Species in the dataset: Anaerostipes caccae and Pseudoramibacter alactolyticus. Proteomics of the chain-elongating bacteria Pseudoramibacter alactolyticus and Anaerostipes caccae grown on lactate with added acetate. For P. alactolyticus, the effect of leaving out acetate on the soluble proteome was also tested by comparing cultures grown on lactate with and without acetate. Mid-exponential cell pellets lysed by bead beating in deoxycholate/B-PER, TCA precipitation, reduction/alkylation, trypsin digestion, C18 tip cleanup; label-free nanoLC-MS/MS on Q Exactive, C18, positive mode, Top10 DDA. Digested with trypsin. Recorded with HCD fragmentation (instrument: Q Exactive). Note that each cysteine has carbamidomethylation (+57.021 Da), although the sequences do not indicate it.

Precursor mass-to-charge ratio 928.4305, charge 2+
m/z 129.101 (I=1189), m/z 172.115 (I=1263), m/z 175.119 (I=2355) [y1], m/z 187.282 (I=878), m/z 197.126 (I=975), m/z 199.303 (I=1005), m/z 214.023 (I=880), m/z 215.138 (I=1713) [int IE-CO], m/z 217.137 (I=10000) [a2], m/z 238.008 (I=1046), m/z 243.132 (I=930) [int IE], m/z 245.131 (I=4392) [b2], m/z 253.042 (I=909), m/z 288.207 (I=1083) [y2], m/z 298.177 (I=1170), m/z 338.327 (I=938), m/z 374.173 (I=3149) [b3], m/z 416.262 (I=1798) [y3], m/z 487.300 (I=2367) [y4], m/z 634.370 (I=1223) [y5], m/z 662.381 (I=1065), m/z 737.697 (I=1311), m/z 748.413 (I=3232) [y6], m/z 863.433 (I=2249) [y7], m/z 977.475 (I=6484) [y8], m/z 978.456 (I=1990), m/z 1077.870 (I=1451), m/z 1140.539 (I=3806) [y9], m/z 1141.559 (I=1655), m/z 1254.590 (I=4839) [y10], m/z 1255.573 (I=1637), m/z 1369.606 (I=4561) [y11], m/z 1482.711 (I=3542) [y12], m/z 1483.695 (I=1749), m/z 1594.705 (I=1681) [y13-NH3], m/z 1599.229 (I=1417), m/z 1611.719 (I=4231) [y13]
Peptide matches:
#1 MIELDNYNDNFAQIR, probability 0.90
Mods: none | Calculated mass: 1854.8570 Da | Bond coverage: 13 of 14 | Protein: Cell division protein FtsZ (ftsZ, E6MGC4) | Residues: 1-15 | Residues the ladder does not order: M1-I2